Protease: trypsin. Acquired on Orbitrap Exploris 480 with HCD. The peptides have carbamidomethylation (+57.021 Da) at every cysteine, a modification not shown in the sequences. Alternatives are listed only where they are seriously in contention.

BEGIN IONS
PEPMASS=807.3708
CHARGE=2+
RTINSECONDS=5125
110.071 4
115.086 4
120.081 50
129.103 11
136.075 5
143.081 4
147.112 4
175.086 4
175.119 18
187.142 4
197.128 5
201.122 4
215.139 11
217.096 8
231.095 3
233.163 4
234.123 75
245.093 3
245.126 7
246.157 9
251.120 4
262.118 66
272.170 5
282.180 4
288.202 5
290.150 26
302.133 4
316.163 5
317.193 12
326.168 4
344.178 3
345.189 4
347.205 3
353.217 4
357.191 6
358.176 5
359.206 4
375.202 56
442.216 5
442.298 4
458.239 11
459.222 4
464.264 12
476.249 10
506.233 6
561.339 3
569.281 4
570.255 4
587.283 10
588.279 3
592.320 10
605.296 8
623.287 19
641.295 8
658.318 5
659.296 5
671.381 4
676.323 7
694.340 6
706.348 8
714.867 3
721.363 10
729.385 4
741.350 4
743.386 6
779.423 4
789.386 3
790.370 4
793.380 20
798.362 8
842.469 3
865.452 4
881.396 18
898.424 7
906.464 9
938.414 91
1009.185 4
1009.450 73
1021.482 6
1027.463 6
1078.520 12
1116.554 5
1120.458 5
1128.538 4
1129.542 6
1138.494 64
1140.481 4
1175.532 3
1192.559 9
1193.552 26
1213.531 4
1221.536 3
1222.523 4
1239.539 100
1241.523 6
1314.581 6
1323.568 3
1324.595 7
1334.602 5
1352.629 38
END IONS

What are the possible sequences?
NFLTEAGCEQFAAR
Estimated confidence: secure

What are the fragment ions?
175.119 (y1+); 246.157 (y2+); 317.193 (y3+); 464.264 (y4+); 592.320 (y5+); 721.363 (y6+); 881.396 (y7+); 938.414 (y8+); 1009.450 (y9+); 1138.494 (y10+); 1239.539 (y11+); 1352.629 (y12+); 262.118 (b2+); 375.202 (b3+); 476.249 (b4+); 605.296 (b5+); 676.323 (b6+); 1221.536 (y11-H2O+); 1222.523 (y11-NH3+); 1334.602 (y12-H2O+); 741.350 (y13-H2O++); 245.093 (b2-NH3+); 357.191 (b3-H2O+); 358.176 (b3-NH3+); 458.239 (b4-H2O+); 459.222 (b4-NH3+); 587.283 (b5-H2O+); 658.318 (b6-H2O+); 659.296 (b6-NH3+); 234.123 (a2+); 347.205 (a3+); 798.362 (precursor-H2O++); 115.086 (internal-AA-CO); 143.081 (internal-AA); 187.142 (internal-LT-CO); 197.128 (internal-LT-H2O); 215.139 (internal-LT); 231.095 (internal-TE); 290.150 (internal-FAA); 302.133 (internal-TEA); 120.081 (immonium F)